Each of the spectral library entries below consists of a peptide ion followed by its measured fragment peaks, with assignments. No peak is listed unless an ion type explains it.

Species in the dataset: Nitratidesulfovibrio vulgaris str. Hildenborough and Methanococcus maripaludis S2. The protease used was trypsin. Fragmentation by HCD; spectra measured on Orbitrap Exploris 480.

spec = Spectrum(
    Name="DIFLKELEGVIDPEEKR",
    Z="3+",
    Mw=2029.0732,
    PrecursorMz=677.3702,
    peaks=[
    (102.055, 7, "Imm-E"),
    (120.081, 15, "Imm-F"),
    (175.119, 8, "y1"),
    (201.124, 41, "a2"),
    (229.119, 22, "b2"),
    (303.214, 8, "y2"),
    (329.680, 57, "y5²⁺"),
    (376.188, 14, "b3"),
    (387.193, 12, "y6²⁺"),
    (443.737, 11, "y7²⁺"),
    (601.330, 7, "y15³⁺"),
    (658.353, 100, "y5"),
    (746.412, 7, "b6"),
    (771.416, 17, "y13²⁺"),
    (773.381, 47, "y6"),
    (827.964, 8, "y14²⁺"),
    (886.465, 32, "y7"),
    (901.495, 17, "y15²⁺"),
    (988.539, 6, "b8"),
    (1042.556, 10, "y9"),
    (1045.558, 24, "b9"),
    (1144.628, 20, "b10")
]
)
Probability: 99%

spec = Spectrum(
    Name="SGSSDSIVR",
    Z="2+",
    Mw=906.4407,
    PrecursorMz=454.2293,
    peaks=[
    (117.066, 33, "a2"),
    (145.061, 62, "b2"),
    (147.077, 9, "SS-CO internal"),
    (157.061, 6, "SS-H2O internal"),
    (175.071, 9, "SS internal"),
    (175.119, 24, "y1"),
    (204.099, 5, "a3"),
    (214.083, 13, "b3-H2O"),
    (232.093, 15, "b3"),
    (257.162, 7, "y2-NH3"),
    (274.188, 20, "y2"),
    (301.116, 5, "b4-H2O"),
    (329.680, 11, "y6-H2O²⁺"),
    (373.197, 15, "y7-H2O²⁺"),
    (387.273, 17, "y3"),
    (401.707, 28, "y8-H2O²⁺"),
    (416.143, 5, "b5-H2O"),
    (445.223, 12, "parent-H2O²⁺"),
    (474.305, 81, "y4"),
    (571.323, 5, "y5-H2O"),
    (589.332, 85, "y5"),
    (658.354, 8, "y6-H2O"),
    (676.364, 100, "y6"),
    (745.391, 7, "y7-H2O"),
    (763.396, 76, "y7"),
    (802.401, 6, "y8-H2O"),
    (820.419, 34, "y8")
]
)
Probability: 99%